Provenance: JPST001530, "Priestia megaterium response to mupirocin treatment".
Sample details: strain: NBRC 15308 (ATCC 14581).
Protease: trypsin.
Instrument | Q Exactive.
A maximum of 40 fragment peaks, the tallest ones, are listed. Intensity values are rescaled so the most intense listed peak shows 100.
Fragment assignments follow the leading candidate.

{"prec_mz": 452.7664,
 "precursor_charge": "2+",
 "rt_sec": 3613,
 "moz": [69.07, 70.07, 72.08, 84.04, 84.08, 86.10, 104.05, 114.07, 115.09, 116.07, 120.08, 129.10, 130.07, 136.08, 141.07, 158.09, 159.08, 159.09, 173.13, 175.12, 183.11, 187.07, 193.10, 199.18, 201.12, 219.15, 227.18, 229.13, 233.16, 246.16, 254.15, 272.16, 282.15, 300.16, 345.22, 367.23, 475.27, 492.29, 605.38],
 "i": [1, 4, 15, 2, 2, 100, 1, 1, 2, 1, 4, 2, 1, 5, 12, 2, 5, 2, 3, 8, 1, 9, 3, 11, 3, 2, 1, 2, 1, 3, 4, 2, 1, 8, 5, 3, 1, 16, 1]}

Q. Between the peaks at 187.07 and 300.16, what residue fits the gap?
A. Observed 113.09, residue mass 113.08, matched to leucine or isoleucine (L/I).

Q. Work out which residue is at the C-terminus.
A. Arginine (R).

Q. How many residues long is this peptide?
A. Number of residues: 8.

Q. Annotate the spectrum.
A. y(1) = 175.12, y(2) = 246.16, y(3) = 345.22, y(4) = 492.29, y(5) = 605.38, b(2) = 187.07, b(3) = 300.16, y(1)-17 = 158.09, y(2)-17 = 229.13, y(4)-17 = 475.27, b(3)-18 = 282.15, a(2) = 159.08, a(3) = 272.16, int. LI-28 = 199.18, int. LI = 227.18, imm V = 72.08, imm L/I = 86.10, imm F = 120.08

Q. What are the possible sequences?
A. ADLIFVAR - 0.99